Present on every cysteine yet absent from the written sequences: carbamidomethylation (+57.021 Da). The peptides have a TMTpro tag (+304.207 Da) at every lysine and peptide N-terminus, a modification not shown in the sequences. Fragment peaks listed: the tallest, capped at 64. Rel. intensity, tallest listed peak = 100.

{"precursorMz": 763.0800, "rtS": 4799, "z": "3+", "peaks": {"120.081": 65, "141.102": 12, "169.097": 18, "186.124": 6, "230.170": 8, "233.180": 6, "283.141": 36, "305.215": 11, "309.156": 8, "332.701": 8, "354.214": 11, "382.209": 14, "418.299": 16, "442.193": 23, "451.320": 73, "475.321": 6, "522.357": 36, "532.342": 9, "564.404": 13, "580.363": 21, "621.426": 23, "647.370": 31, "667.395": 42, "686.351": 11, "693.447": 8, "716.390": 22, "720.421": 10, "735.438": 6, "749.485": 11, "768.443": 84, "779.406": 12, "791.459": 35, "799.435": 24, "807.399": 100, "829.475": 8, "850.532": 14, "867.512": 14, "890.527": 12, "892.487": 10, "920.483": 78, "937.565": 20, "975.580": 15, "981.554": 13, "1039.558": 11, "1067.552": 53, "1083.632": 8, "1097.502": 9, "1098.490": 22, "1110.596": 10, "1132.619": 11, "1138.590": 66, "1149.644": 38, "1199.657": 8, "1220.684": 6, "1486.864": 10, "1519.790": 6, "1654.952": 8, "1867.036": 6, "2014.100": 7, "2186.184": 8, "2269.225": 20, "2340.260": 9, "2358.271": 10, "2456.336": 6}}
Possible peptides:
  LGGN[Deamidated]CIFAPANVTSEK (99%)
Modifications: deamidation on N4; Formula: C88[13C]14H165N21[15N]4O31S; Error: +0.3 ppm; Matched intensity: 65%; Cleavages seen: 14 of 15; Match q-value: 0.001; Organism: Rattus norvegicus; Measured neutral mass: 2286.218 Da; Stretches of unproven order: P9-A10
Peak annotations:
| m/z | ion |
|---|---|
| 451.320 | y1 |
| 580.363 | y2 |
| 667.395 | y3 |
| 768.443 | y4 |
| 867.512 | y5 |
| 981.554 | y6 |
| 1149.644 | y8 |
| 1220.684 | y9 |
| 418.299 | b1 |
| 475.321 | b2 |
| 532.342 | b3 |
| 647.370 | b4 |
| 807.399 | b5 |
| 920.483 | b6 |
| 1067.552 | b7 |
| 1138.590 | b8 |
| 1519.790 | b12 |
| 1132.619 | y8-NH3 |
| 779.406 | a5 |
| 892.487 | a6 |
| 1039.558 | a7 |
| 1110.596 | a8 |
| 141.102 | internal-AP-CO |
| 169.097 | internal-AP |
| 283.141 | internal-PAN |
| 382.209 | internal-PANV |
| 120.081 | imm(F) |
| 305.215 | whole tag |

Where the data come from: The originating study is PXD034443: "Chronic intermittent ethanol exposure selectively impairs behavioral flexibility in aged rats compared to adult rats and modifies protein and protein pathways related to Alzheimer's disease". Sample species: Rattus norvegicus. Sample details: material: hippocampus; time: aged (70 weeks old at start); tmt mix: ethanol gavage and water gavage rats; fraction: 6. The proteins were cleaved with trypsin. Spectra from Q Exactive HF.